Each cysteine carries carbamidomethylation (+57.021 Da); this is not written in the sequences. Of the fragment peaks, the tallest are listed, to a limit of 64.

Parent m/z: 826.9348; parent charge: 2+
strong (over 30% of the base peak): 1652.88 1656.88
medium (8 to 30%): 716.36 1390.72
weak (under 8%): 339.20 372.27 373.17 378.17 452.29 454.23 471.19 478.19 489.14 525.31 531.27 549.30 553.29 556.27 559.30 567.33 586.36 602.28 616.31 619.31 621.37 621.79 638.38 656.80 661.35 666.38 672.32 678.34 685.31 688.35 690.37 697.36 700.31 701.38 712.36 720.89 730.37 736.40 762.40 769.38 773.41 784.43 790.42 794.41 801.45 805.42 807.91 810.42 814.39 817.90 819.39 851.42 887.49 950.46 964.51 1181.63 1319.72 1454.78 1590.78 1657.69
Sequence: VYAQNLIDDKQFAK
Estimated confidence: highly likely
Modifications: none; Formula: C75H117N19O23; Theoretical neutral mass: 1651.8570 Da; Precursor error: -1.2 ppm; Cleavages seen: 5 of 13; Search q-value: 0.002; Protein: SH3 and multiple ankyrin repeat domains protein 3 (Shank3, Q4ACU6); Species: Mus musculus; Order not fixed by the main ion series: V1-Y2, A3-L6, K10-K14
Fragment matches:
y5: 621.37
y6: 736.40
y7: 851.42
y8: 964.51
y12: 1390.72
b7-H2O: 784.43

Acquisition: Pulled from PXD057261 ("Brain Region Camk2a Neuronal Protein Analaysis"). Sample source (organism): Mus musculus. Conditions of this sample: extract: BONCAT-labelled protein enrichment (DBCO beads). Enzyme: trypsin. Analysis was carried out on timsTOF Pro.